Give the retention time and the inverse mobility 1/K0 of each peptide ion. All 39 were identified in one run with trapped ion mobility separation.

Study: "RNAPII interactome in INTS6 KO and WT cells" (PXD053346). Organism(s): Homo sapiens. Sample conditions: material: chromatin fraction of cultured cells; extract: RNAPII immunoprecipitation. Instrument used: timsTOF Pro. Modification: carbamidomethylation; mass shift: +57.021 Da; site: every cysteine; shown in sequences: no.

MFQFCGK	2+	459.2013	21.0	0.775
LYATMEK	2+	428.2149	12.4	0.766
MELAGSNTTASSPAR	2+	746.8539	14.0	0.960
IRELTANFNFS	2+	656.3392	29.2	0.925
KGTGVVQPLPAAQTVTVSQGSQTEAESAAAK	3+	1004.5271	20.9	1.046
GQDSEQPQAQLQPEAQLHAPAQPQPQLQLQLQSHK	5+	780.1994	25.9	0.998
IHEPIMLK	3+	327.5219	17.2	0.688
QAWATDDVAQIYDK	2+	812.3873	27.0	1.029
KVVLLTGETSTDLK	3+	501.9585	20.1	0.810
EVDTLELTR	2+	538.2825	20.4	0.846
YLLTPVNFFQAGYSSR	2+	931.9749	41.8	1.109
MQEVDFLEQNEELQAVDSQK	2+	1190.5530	31.8	1.212
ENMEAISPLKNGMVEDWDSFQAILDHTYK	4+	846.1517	42.7	0.982
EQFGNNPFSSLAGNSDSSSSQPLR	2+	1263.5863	30.9	1.258
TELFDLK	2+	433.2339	26.5	0.778
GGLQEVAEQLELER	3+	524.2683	33.6	0.791
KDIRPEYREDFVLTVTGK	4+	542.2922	23.3	0.829
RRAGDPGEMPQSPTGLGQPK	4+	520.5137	14.0	0.843
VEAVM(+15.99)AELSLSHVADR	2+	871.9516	30.8	1.147
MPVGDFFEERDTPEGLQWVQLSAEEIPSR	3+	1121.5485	41.7	1.088
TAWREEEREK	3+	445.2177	6.8	0.708
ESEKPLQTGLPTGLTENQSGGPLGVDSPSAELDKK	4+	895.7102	27.7	0.976
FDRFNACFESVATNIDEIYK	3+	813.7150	36.0	0.943
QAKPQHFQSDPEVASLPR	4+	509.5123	15.5	0.828
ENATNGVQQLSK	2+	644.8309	11.9	0.899
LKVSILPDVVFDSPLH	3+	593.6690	40.9	0.831
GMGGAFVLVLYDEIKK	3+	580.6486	41.9	0.900
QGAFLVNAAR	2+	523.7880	20.0	0.821
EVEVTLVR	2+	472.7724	20.5	0.796
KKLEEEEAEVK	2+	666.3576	7.4	0.934
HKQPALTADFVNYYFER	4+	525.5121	30.6	0.837
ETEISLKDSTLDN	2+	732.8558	20.4	0.955
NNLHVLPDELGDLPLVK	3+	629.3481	35.3	0.823
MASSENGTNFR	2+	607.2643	10.4	0.855
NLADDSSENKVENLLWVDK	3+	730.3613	31.2	0.862
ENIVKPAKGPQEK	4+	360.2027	6.9	0.701
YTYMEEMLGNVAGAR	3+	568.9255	35.1	0.857
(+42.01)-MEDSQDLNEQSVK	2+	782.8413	19.7	1.023
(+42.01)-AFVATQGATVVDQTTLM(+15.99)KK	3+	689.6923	30.8	0.940